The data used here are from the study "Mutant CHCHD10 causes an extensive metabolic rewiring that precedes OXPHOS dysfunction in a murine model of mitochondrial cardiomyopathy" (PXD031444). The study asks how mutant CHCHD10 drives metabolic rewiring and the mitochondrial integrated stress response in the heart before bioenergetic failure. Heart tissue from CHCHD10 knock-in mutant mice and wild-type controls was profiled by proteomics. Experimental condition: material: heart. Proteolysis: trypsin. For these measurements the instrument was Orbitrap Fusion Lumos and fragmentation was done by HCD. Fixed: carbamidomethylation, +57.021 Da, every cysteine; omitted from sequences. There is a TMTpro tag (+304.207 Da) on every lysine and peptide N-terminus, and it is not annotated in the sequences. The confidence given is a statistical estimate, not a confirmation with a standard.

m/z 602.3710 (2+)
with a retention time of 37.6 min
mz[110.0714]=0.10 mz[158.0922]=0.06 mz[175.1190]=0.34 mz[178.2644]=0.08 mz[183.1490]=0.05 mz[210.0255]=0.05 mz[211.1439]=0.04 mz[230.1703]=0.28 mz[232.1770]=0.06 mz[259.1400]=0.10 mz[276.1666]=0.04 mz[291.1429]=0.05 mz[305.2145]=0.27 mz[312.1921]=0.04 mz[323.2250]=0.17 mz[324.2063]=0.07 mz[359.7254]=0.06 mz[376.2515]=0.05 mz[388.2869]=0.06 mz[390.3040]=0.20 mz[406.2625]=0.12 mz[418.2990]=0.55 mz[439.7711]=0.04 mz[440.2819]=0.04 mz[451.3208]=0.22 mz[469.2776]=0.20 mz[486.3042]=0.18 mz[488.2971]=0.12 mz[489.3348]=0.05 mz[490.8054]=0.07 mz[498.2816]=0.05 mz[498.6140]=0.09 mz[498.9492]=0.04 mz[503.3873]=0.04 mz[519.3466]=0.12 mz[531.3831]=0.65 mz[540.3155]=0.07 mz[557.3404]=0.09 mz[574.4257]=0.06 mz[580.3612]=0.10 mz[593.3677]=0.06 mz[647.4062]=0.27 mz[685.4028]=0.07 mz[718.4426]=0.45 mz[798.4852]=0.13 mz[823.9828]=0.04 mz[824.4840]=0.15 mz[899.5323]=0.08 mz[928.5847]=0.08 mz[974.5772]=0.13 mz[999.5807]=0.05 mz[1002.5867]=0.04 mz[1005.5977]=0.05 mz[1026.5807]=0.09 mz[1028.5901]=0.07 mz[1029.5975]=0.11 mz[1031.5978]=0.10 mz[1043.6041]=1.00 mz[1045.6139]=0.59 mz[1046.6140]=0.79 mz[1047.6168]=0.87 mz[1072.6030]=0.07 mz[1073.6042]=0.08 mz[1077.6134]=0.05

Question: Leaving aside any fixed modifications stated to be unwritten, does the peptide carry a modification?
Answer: No, none.

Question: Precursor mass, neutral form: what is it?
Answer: With 1.00728 as the proton mass, (m/z − 1.00728) × 2 = 1202.727 Da.

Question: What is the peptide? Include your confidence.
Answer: TLQAPLTR 0.99

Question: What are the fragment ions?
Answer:
- 158.0922: y1-17
- 175.1190: y1
- 259.1400: y2-17
- 276.1666: y2
- 305.2145: tag ion
- 312.1921: int. PLT
- 406.2625: b1
- 469.2776: y4-17
- 486.3042: y4
- 519.3466: b2
- 540.3155: y5-17
- 557.3404: y5
- 593.3677: precursor-18^2
- 647.4062: b3
- 685.4028: y6
- 718.4426: b4
- 798.4852: y7
- 928.5847: b6

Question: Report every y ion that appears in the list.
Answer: y1, y2, y4, y5, y6 and y7.

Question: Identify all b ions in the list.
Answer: b1, b2, b3, b4 and b6.